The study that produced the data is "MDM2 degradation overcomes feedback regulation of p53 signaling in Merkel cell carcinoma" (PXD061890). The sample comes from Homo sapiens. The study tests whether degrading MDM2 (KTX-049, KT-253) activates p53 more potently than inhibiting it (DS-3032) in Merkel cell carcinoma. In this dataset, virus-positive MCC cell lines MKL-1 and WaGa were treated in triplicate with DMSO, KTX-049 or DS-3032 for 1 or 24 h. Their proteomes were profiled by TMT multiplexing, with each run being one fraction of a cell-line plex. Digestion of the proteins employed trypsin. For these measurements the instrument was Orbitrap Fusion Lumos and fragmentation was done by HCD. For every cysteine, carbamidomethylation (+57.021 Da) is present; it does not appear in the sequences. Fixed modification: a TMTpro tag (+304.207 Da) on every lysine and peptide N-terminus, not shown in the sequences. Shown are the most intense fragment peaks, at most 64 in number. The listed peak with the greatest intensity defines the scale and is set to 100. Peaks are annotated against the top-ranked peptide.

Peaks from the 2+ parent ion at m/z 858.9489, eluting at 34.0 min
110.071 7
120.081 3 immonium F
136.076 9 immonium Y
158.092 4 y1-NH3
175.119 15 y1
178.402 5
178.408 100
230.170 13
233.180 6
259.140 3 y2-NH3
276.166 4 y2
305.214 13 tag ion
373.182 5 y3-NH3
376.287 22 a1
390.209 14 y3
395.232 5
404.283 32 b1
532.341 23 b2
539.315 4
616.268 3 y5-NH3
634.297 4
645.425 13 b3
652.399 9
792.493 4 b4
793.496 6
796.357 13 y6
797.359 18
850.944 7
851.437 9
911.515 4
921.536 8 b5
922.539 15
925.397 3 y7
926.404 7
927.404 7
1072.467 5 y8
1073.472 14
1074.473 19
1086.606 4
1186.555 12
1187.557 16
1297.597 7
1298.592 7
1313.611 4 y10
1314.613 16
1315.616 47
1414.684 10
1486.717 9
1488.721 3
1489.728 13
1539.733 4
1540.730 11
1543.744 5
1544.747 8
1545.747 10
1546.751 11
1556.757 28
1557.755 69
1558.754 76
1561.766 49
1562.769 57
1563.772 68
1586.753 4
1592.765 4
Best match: VQIFEYNENTR
How sure: very high, 99%
Close rivals: none in contention
Elemental formula: C70[13C]7H118N18[15N]2O24; Error: +1.7 ppm; Explained intensity: 20%; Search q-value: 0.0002; Protein: Nucleoporin SEH1 (SEH1L, Q96EE3); Location: 197-207; Residues whose order the peaks leave open: Y6-E8